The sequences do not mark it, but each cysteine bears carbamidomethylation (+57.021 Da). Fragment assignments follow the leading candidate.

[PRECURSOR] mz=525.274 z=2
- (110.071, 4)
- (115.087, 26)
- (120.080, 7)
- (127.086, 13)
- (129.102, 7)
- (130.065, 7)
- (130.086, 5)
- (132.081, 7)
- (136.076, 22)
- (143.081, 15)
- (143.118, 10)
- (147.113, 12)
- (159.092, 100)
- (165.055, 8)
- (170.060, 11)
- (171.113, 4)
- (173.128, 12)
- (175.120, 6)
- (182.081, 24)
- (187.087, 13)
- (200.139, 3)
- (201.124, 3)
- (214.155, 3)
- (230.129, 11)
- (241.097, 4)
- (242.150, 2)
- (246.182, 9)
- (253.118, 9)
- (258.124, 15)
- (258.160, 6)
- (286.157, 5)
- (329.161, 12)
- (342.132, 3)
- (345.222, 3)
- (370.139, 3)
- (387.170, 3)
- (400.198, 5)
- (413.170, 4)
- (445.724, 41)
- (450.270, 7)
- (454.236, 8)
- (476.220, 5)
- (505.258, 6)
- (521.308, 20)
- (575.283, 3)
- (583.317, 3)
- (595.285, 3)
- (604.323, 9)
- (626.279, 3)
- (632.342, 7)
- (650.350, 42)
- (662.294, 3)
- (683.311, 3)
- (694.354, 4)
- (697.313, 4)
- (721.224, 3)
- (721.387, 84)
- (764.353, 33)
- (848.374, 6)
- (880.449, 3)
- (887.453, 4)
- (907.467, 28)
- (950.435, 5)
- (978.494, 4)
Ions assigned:
ion	m/z
y1	147.113
y2	246.182
y4	450.270
y5	521.308
y6	650.350
y7	721.387
y8	907.467
y8++	454.236
b2	143.081
b3	329.161
b4	400.198
y1-H2O	129.102
y1-NH3	130.086
y6-H2O	632.342
y8-NH3++	445.724
a2	115.087
AW-CO internal	230.129
AW internal	258.124
Imm-F	120.080
Imm-W	159.092
Candidate: AAWAEAGFVK (0.99)
Modifications: none
Chemical formula: C50H72N12O13
Bonds covered: 7 of 9
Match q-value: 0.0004
Measured neutral mass: 1048.533 Da
Specificity: one end was not made by the enzyme

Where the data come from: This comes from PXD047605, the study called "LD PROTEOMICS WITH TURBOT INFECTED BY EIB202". The sample derives from Scophthalmus maximus. The sample: material: liver lipid droplets; time: 48 hours post-injection; treatment: PBS injection (control). Proteins were cut into peptides with trypsin. The instrument was Q Exactive HF, and the fragmentation method was HCD.